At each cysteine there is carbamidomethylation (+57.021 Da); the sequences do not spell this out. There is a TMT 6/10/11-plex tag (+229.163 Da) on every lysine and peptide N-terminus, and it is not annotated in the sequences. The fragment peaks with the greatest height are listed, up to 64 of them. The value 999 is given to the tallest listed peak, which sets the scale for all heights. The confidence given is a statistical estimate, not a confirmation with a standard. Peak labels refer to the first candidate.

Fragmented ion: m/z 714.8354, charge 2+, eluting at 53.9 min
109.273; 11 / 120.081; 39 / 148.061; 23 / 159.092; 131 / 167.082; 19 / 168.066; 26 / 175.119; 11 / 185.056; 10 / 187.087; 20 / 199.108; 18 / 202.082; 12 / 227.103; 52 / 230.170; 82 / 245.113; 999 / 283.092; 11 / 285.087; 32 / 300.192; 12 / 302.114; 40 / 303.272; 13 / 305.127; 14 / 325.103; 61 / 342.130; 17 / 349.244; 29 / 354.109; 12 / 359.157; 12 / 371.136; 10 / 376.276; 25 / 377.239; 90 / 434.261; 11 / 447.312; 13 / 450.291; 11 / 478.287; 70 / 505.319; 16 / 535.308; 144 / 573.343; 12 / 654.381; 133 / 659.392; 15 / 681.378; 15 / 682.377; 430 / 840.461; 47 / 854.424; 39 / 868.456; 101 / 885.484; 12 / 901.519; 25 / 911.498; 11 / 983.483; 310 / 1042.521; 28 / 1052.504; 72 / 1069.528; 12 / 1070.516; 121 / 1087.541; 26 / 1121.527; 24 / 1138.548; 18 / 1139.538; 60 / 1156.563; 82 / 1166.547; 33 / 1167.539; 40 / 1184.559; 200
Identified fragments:
148.061  y1+ +E
245.113  y2+ +P
359.157  y3+ +N
377.239  b1+ +F
478.287  b2+ +T
535.308  b3+ +G
682.377  b4+ +F
868.456  b5+ +W
983.483  b6+ +D
1070.516  b7+ +S
1184.559  b8+ +N
227.103  y2-H2O+
342.130  y3-NH3+
1052.504  b7-H2O+
1166.547  b8-H2O+
1167.539  b8-NH3+
349.244  a1+
450.291  a2+
654.381  a4+
840.461  a5+
1042.521  a7+
1156.563  a8+
202.082  SN internal
302.114  WD internal
120.081  imm. F
159.092  imm. W
230.170  whole tag
Sequences that fit:
* FTGFWDSNPE [99%]
Modified residues: only the fixed ones; Elemental formula: C64[13C]4H90N13[15N]O20; Monoisotopic mass: 1427.6560 Da; Mass error: +0.1 ppm; Intensity explained: 85%; Backbone bonds with an ion: 9 of 9; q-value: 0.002; Organism: Mus musculus; Precursor neutral mass: 1427.656 Da; Cleavage: one end was not made by the enzyme; Residues the ladder does not order: none

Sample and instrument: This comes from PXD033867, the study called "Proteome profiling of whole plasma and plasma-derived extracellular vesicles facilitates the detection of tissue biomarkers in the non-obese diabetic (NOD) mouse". Material from Mus musculus was analysed. Plasma from pre-diabetic NOD mice (a type 1 diabetes model) was profiled as whole depleted plasma and as plasma-derived extracellular vesicle fractions. The aim was to test whether parallel analysis increases proteome depth and helps find tissue-enriched proteins. Protein cleavage by trypsin. Note that the data were acquired on Q Exactive HF with HCD fragmentation.